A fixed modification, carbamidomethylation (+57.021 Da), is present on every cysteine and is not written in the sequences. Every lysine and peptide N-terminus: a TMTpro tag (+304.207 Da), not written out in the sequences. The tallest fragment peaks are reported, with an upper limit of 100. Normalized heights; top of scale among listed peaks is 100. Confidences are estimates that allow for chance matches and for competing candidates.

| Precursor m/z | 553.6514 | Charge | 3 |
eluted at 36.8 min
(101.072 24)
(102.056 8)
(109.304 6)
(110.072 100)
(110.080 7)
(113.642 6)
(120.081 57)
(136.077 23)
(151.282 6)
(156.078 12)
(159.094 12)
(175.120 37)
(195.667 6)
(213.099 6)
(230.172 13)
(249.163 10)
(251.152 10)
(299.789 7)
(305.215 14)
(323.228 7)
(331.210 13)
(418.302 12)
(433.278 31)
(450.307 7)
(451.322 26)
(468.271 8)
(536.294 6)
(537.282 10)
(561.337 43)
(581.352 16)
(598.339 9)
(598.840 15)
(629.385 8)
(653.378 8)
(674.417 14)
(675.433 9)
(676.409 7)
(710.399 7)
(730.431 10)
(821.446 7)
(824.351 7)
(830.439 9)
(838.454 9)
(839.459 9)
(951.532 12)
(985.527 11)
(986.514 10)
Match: QQLFQELHGVR
Assignment confidence: high
Chemical formula: C68[13C]7H120N20[15N]2O20 | Calculated mass: 1657.9225 Da | Mass error: +6.0 ppm | Share of listed intensity explained: 58% | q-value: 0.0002 | Source protein: Chaperone Ric-8A (Ric8a, Q3TIR3) | Protein's organism: Mus musculus | Order taken from the database: G9-V10
Ions assigned:
ion	m/z
immonium Q	101.07
immonium E	102.06
immonium H	110.07
immonium F	120.08
y1+	175.12
internal LH	251.15
whole tag	305.22
y3+	331.21
b1+	433.28
y4+	468.27
b2+	561.34
y5+	581.35
b3+	674.42
y6+	710.40
y7+	838.45
y7+ isotope	839.46
y8+	985.53

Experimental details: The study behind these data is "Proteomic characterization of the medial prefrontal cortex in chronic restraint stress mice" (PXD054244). Sample source (organism): Mus musculus. Experimental condition: material: medial prefrontal cortex. The digestion used trypsin. The spectra were recorded on Orbitrap Fusion Lumos.